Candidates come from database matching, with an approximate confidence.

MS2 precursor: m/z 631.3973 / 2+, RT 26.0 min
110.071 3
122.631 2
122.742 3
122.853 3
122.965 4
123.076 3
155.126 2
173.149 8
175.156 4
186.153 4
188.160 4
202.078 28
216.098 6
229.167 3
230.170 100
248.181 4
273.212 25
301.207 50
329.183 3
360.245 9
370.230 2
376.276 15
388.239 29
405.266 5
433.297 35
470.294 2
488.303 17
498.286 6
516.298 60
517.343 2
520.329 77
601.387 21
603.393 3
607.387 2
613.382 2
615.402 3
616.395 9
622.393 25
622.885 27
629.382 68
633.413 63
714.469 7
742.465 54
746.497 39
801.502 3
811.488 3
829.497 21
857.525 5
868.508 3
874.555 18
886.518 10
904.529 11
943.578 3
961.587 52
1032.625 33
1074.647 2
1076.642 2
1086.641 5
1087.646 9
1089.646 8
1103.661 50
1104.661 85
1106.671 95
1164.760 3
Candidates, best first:
- (+229.16)-ASQLLSGK(+229.16)	0.99
Calculated mass: 1260.7807 Da | Precursor error: -0.5 ppm | Matched intensity: 68% | Backbone bonds with an ion: 7 of 7 | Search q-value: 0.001 | Observed mass: 1260.780 Da | Order taken from the database: none
Fragment ions: 376.276 (y1), 433.297 (y2), 520.329 (y3), 633.413 (y4), 746.497 (y5), 874.555 (y6), 961.587 (y7), 301.207 (b1), 388.239 (b2), 516.298 (b3), 629.382 (b4), 742.465 (b5), 829.497 (b6), 886.518 (b7), 615.402 (y4-H2O), 857.525 (y6-NH3), 943.578 (y7-H2O), 370.230 (b2-H2O), 498.286 (b3-H2O), 811.488 (b6-H2O), 868.508 (b7-H2O), 273.212 (a1), 360.245 (a2), 488.303 (a3), 601.387 (a4), 714.469 (a5), 801.502 (a6), 622.393 (parent-H2O++), 622.885 (parent-NH3++), 216.098 (int SQ), 329.183 (int SQL), 230.170 (cleaved tag)

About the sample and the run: Biological source: Chryseobacterium sp. P567. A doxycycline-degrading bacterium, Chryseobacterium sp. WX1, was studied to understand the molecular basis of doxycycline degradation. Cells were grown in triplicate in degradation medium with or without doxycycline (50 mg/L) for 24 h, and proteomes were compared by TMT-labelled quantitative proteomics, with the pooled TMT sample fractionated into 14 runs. Sample details: strain: WX1; material: cells; time: 24 h; medium: doxycycline degradation medium. Enzyme: trypsin. Peptides were fragmented with HCD and the spectra were recorded on Orbitrap Exploris 480.